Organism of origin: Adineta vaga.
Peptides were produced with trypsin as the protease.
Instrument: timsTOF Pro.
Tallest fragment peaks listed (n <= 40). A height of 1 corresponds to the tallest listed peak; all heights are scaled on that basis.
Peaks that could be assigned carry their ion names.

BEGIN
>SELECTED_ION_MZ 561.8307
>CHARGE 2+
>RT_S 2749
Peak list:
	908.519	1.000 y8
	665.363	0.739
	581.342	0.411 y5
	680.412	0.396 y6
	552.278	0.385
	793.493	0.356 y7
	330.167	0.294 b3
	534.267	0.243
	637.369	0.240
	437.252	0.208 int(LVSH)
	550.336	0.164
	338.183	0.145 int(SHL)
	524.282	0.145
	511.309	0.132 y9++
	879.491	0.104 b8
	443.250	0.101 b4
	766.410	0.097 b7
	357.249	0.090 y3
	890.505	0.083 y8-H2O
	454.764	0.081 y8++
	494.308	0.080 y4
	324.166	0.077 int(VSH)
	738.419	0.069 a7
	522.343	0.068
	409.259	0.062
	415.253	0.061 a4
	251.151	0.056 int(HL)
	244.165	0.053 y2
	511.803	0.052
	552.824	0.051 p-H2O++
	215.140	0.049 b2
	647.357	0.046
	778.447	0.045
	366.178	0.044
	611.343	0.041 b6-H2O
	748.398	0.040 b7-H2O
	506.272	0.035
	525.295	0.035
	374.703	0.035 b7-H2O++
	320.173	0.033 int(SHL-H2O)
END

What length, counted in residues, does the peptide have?
A total of 10 residues.

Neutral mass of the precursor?
Mass (neutral) 1121.647 Da, computed as (m/z − 1.00728) × 2.

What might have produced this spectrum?
#1 TLDLVSHLPK 99%

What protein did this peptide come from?
STAS domain-containing protein (KXQ929_LOCUS2126, A0A818JSF3, Adineta steineri), residues 743 to 752; it is shared, with other genes numbering 12.

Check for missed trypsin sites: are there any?
No missed sites.

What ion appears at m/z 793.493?
Ion y7 is the peak at m/z 793.493: the last 7 residues (LVSHLPK), charge 1+.